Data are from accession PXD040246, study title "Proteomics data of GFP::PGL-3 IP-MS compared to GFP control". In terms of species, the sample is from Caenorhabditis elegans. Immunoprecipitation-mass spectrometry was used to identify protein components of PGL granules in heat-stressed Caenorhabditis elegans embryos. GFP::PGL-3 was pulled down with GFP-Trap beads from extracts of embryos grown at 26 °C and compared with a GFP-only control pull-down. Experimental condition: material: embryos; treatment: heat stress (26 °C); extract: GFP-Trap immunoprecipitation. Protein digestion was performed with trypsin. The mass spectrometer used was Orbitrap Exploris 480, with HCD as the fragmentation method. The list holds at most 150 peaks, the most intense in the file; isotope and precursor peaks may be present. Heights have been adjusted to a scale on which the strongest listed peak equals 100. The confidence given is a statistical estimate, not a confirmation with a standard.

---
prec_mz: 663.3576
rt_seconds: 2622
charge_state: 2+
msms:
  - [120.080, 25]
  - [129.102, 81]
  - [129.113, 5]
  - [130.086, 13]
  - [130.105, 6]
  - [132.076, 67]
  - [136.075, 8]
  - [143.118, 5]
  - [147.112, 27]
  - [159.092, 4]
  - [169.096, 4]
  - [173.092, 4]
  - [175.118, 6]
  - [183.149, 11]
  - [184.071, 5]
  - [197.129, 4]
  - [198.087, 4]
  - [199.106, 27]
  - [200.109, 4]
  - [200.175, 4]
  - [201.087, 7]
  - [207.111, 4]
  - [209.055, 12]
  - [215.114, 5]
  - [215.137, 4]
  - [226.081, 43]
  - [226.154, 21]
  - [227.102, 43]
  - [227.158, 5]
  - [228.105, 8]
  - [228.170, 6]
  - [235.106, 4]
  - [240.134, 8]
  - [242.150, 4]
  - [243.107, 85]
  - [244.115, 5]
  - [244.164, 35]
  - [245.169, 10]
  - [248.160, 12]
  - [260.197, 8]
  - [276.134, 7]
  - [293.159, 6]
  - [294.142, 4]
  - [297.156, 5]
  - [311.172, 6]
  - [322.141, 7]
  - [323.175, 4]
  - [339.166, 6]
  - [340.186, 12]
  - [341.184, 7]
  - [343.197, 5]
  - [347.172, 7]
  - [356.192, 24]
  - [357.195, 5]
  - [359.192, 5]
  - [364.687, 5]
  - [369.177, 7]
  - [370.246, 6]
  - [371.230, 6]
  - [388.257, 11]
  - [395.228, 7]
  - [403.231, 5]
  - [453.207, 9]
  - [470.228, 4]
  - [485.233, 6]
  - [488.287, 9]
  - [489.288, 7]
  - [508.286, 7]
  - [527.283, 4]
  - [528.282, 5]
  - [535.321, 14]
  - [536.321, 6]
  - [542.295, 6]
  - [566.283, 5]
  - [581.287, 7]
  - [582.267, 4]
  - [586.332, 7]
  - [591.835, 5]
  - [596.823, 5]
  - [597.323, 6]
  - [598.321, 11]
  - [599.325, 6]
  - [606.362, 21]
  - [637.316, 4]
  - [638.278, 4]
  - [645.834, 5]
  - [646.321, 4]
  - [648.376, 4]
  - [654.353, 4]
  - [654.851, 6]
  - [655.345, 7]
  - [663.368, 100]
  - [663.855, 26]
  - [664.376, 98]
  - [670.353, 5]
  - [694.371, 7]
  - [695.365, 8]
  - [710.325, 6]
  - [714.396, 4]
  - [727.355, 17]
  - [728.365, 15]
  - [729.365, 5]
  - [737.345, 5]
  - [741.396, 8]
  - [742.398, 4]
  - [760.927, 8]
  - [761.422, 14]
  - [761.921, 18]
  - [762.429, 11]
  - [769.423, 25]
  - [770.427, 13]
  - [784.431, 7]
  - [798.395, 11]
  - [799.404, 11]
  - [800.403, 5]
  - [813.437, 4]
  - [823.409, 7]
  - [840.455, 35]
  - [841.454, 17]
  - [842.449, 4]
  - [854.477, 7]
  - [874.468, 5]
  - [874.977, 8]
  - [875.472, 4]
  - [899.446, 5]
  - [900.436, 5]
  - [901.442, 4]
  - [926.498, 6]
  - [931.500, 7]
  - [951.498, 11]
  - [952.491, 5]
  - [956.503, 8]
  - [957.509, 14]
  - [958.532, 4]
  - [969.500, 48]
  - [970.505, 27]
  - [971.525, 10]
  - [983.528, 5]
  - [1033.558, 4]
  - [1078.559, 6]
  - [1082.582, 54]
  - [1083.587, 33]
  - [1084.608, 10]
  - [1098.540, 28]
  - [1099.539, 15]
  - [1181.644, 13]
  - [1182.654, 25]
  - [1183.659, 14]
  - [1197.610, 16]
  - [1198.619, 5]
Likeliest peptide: KVDELAQFFTK
Reliability: 0.90
Error: -1.5 ppm
Matched intensity: 17%
Bonds covered: 10 of 10
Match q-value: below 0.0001
From protein: DNA ligase 1 (lig-1, Q27474)
Residues: 39-49
Protein's organism: Caenorhabditis elegans
Residues the ladder does not order: none
Ion assignments: 120.080 imm(F); 129.102 y1-18; 130.086 y1-17; 130.105 y1-18 13C; 147.112 y1; 200.175 a2; 228.170 b2; 248.160 y2; 343.197 b3; 395.228 y3; 542.295 y4; 654.353 precursor-18^2; 654.851 precursor-17^2; 670.353 y5; 741.396 y6; 742.398 y6 13C; 784.431 b7; 854.477 y7; 931.500 b8; 983.528 y8; 1078.559 b9; 1098.540 y9; 1099.539 y9 13C; 1197.610 y10; 1198.619 y10 13C